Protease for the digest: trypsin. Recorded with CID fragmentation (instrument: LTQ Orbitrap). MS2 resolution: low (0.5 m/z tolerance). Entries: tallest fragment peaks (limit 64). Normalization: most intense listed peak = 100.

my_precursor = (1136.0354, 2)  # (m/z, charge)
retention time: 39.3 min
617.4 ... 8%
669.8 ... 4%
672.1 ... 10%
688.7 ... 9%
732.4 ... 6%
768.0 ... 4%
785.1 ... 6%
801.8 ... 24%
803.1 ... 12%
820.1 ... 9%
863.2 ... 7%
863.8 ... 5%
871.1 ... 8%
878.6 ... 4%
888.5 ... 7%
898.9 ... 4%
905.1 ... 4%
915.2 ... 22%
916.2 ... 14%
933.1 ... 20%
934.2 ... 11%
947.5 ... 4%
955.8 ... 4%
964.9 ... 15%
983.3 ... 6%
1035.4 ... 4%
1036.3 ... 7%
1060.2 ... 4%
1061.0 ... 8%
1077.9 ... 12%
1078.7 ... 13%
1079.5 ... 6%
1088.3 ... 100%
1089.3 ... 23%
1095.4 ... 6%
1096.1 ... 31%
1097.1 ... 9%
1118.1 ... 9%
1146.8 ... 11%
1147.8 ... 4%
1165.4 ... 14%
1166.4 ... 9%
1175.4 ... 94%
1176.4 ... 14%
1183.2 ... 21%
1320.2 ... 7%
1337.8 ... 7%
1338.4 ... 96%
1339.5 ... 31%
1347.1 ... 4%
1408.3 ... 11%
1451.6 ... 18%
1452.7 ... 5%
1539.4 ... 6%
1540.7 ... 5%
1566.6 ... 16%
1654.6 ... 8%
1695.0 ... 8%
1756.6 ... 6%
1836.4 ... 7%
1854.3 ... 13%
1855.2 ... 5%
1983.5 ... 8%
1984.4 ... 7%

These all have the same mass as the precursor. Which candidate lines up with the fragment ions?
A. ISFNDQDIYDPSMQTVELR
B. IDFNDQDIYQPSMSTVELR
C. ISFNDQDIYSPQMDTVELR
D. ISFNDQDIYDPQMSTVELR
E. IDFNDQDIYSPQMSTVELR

Candidate C: ISFNDQDIYSPQMDTVELR.

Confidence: 0.99
Marked peaks: y5 (617.4), y11²⁺ (669.8), b7-NH3 (803.1), b7 (820.1), y7 (863.2), b8-H2O (915.2), b8 (933.1), b8 isotope (934.2), y9 (1088.3), y9 isotope (1089.3), b9 (1096.1), b9 isotope (1097.1), b10-H2O (1165.4), y10 (1175.4), y10 isotope (1176.4), b10 (1183.2), y11 (1338.4), y11 isotope (1339.5), b12 (1408.3), y12 (1451.6), y12 isotope (1452.7), b13 (1539.4), y13 (1566.6), b14 (1654.6), b16-H2O (1836.4), b16 (1854.3), b16 isotope (1855.2), b17 (1983.5), b17 isotope (1984.4)